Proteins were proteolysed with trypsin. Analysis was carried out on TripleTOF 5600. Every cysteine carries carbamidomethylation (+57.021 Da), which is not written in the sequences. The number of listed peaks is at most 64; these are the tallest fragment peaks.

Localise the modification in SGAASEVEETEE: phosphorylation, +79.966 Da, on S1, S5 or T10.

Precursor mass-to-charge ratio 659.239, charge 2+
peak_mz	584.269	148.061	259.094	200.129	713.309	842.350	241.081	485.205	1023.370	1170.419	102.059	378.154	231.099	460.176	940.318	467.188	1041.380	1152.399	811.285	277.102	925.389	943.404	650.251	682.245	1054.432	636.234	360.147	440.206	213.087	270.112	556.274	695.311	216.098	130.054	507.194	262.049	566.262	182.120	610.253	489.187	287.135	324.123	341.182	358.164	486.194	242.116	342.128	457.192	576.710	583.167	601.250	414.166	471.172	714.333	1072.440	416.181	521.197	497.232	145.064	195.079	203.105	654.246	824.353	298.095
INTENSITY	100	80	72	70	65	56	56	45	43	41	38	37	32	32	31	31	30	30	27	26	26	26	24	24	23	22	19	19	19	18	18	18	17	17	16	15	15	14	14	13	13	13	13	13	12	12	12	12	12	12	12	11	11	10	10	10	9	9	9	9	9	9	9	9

site: S5 | peptide: SGAAS(+79.97)EVEETEE. S5 fits b3 at 216.098 and b4 at 287.135; the alternative, S1, fails to. The observation of y3 at 378.154, b8 at 811.285 and b9 at 940.318 is consistent with S5 and inconsistent with T10.

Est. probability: 0.99
Explained peaks: {"y1": 148.061, "ET-H2O internal": 213.087, "b3": 216.098, "ET internal": 231.099, "y2-H2O": 259.094, "y2": 277.102, "b4": 287.135, "y3": 378.154, "b6-H3PO4": 485.205, "y4-H2O": 489.187, "y4": 507.194, "b7-H3PO4": 584.269, "precursor-H3PO4++": 610.253, "y5": 636.234, "a7": 654.246, "b7": 682.245, "b8-H3PO4": 713.309, "b8": 811.285, "b9-H3PO4": 842.350, "b9": 940.318, "b10-H3PO4": 943.404, "b10-H2O": 1023.370, "b10": 1041.380, "b11-H3PO4": 1072.440, "b11-H2O": 1152.399, "b11": 1170.419}